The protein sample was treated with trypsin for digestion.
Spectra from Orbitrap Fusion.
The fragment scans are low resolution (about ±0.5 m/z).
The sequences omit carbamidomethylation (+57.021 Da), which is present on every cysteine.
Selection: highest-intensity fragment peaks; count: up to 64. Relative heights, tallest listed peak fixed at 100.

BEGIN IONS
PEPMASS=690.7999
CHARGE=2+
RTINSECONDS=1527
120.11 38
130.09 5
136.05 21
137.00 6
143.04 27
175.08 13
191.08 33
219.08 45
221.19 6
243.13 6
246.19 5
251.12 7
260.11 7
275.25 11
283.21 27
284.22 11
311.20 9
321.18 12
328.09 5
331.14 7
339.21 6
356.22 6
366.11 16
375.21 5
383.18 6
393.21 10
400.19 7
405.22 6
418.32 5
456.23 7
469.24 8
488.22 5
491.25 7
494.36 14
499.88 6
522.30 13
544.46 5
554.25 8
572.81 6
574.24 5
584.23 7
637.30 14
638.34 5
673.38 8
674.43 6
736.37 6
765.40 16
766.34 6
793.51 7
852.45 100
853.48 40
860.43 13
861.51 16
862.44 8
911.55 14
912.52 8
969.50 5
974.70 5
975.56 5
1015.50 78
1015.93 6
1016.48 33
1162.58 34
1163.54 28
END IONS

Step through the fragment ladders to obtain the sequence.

Precursor m/z 690.7999, charge 2+, neutral mass 1379.585 Da.

The y ladder begins at 19.018 (water plus a proton) and is read from the C-terminus:
y1 175.08: +156.06 = R
y3 393.21: +218.13 = a gap that could be A + F, or A + M(+15.99), or M + S
y4 522.30: +129.09 = E
y5 637.30: +115.00 = D
y6 765.40: +128.10 = K/Q
y7 852.45: +87.05 = S
y8 1015.50: +163.05 = Y
y9 1162.58: +147.08 = F
End of the y ladder to MH+: 218.01 = a gap that could be A + F, or A + M(+15.99), or M + S

b ions: N-terminus first, starting mass one proton (1.007):
b2 219.08: +218.07 = a gap that could be A + F, or A + M(+15.99), or M + S
b3 366.11: +147.03 = F

What the steps support is (218.07 Da)FYS(K/Q)DE(218.13 Da)R; they leave the rest open.

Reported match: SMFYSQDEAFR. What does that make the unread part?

218.07 Da is SM, whose residues add up to 218.073.
218.13 Da is AF, whose residues add up to 218.106.
The peptide's calculated mass is 1379.582 Da.

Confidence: 0.99
What each peak is:
852.45 → y7
1015.50 → y8
219.08 → b2
853.48 → y7 M+1
120.11 → imm. F
1162.58 → y9
191.08 → a2
1163.54 → y9 M+1
136.05 → imm. Y
765.40 → y6
366.11 → b3
637.30 → y5
522.30 → y4
175.08 → y1
393.21 → y3
766.34 → y6 M+1
383.18 → y6++
638.34 → y5 M+1
375.21 → y3-H2O